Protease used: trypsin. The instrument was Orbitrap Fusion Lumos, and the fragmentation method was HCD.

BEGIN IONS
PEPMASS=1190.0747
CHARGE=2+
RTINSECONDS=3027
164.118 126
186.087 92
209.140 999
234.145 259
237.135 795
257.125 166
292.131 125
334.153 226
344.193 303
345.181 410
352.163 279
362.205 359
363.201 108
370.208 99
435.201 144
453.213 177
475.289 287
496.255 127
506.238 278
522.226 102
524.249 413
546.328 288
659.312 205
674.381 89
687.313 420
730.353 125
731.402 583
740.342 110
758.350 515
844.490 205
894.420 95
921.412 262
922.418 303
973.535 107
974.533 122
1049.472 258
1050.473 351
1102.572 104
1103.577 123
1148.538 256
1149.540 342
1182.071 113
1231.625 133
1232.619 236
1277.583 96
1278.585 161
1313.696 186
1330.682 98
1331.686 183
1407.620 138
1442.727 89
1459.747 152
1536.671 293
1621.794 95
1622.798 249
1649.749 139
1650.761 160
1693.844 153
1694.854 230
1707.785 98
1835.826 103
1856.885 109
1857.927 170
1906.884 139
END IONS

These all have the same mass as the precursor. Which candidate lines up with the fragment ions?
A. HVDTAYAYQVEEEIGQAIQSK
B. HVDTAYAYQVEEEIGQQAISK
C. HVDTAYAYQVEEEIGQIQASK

(A)

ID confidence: 0.99
Annotated peaks:
234.145: y2
362.205: y3
475.289: y4
546.328: y5
674.381: y6
731.402: y7
844.490: y8
973.535: y9
1102.572: y10
1231.625: y11
1330.682: y12
1621.794: y14
237.135: b2
352.163: b3
453.213: b4
524.249: b5
687.313: b6
758.350: b7
921.412: b8
1049.472: b9
1148.538: b10
1277.583: b11
344.193: y3-H2O
345.181: y3-NH3
334.153: b3-H2O
435.201: b4-H2O
506.238: b5-H2O
740.342: b7-H2O
209.140: a2
496.255: a5
659.312: a6
730.353: a7
186.087: int GQ
257.125: int GQA
292.131: int YQ
370.208: int IGQA
922.418: b8 13C
974.533: y9 13C
1103.577: y10 13C
1149.540: b10 13C